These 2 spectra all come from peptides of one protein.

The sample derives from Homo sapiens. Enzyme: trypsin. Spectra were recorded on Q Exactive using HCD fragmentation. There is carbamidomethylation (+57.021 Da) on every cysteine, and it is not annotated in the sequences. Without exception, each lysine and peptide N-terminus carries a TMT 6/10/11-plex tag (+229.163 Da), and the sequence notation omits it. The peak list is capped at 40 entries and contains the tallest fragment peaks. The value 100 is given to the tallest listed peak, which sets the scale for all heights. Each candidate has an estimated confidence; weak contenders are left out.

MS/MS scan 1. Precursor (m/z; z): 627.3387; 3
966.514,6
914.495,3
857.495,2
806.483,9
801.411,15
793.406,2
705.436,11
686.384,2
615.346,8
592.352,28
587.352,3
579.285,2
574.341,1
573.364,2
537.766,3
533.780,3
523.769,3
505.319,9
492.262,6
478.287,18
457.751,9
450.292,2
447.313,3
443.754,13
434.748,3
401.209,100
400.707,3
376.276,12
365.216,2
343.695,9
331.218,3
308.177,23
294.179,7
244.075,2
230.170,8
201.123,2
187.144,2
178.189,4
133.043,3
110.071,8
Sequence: TFHADICTLSEK
Probability: 0.99
Fragment assignments: H immonium at 110.071; C(cam) immonium at 133.043; int(LS) at 201.123; whole tag at 230.170; b3^2 at 308.177; b1 at 331.218; b4^2 at 343.695; y1 at 376.276; b5^2 at 401.209; a2 at 450.292; b6^2 at 457.751; b2 at 478.287; y2 at 505.319; b7^2 at 537.766; y3-H2O at 574.341; b8-H2O^2 at 579.285; a3 at 587.352; y3 at 592.352; b3 at 615.346; b4 at 686.384; y4 at 705.436; b5 at 801.411; y5 at 806.483; b6 at 914.495; y6 at 966.514

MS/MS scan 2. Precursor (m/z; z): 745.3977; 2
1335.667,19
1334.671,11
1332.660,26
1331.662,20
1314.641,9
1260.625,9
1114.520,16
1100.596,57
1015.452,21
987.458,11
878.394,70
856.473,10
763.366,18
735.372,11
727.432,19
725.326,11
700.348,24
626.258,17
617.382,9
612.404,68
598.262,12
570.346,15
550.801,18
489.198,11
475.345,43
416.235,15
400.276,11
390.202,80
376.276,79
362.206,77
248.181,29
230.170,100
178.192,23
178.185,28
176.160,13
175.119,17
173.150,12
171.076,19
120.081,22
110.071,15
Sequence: CPFEDHVK
Probability: 0.99
Fragment assignments: H immonium at 110.071; F immonium at 120.081; whole tag at 230.170; a1 at 362.206; y1 at 376.276; b1 at 390.202; y2 at 475.345; int(PFED) at 489.198; y7^2 at 550.801; y3 at 612.404; int(PFEDH) at 626.258; int(PFEDHV) at 725.326; y4 at 727.432; a4 at 735.372; b4 at 763.366; y5 at 856.473; b5 at 878.394; a6 at 987.458; b6 at 1015.452; y7 at 1100.596; b7 at 1114.520

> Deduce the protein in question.
Albumin (ALB, P02768).

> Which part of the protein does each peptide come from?
CPFEDHVK (58-65), TFHADICTLSEK (532-543).

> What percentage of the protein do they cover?
Out of 609 residues, 20; that is 3%.